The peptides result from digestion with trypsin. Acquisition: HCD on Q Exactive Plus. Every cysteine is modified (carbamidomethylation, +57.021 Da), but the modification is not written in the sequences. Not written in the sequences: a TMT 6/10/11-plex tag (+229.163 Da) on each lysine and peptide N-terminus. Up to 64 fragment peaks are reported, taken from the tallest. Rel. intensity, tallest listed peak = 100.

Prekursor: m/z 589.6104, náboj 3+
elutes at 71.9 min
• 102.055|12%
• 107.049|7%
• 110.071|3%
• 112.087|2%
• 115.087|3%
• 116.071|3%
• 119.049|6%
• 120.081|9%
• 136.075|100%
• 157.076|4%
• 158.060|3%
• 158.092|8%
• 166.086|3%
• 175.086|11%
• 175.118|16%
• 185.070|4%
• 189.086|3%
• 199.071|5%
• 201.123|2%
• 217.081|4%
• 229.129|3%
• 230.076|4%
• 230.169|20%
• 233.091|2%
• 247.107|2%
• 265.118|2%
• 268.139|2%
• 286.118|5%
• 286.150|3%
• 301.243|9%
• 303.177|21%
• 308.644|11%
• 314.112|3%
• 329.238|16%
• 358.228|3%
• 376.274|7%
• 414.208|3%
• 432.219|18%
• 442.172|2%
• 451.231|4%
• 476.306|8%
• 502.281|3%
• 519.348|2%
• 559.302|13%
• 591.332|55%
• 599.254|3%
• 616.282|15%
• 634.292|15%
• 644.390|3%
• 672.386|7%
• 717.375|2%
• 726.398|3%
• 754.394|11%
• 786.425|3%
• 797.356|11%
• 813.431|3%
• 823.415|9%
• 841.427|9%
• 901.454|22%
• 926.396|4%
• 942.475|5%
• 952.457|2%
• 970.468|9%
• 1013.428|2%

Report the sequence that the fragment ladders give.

Neutral mass 1765.809 Da (precursor m/z 589.6104, 3+).

Start at 19.018 (water plus a proton) and follow the y series from the C-terminus:
y1 175.118: +156.100 = R
y ion 303.177: +128.059 = a gap, perhaps Q, or A + G
y ion 432.219: +129.042 = E
y ion 634.292: +202.073 = a gap, perhaps A + M, or D + S
y ion 797.356: +163.064 = Y
y ion 926.396: +129.040 = E
y ion 1013.428: +87.032 = S
Spacing between the final y ion and MH+: 753.39 = a gap of unknown composition

b-ion series, N-terminus onward, starting at 1.007 (a proton):
b1 329.238: +328.231 = V with the terminal +229.16
b2 476.306: +147.068 = F
b3 591.332: +115.026 = D
b4 754.394: +163.062 = Y
b5 841.427: +87.033 = S
b6 970.468: +129.041 = E

Together the steps give VFDYSEY[202.073]E[128.059]R, with each open stretch written as its mass.

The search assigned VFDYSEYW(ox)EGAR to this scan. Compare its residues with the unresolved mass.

Gap 202.073 -> W(ox) (202.074)
Gap 128.059 -> GA (128.059)
The whole peptide comes to 1765.815 Da, against 1765.809 measured.

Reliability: high, 90%
Peak annotations: 175.118 y1, 303.177 y3, 432.219 y4, 634.292 y5, 797.356 y6, 926.396 y7, 1013.428 y8, 329.238 b1, 476.306 b2, 591.332 b3, 754.394 b4, 841.427 b5, 970.468 b6, 158.092 y1-NH3, 229.129 y2-NH3, 286.150 y3-NH3, 414.208 y4-H2O, 616.282 y5-H2O, 308.644 y5-H2O^2+, 823.415 b5-H2O, 952.457 b6-H2O, 301.243 a1, 726.398 a4, 813.431 a5, 942.475 a6, 189.086 SE-CO internal, 199.071 SE-H2O internal, 217.081 SE internal, 102.055 Imm-E, 112.087 Imm-R-NH3, 120.081 Imm-F, 136.075 Imm-Y, 230.169 tag ion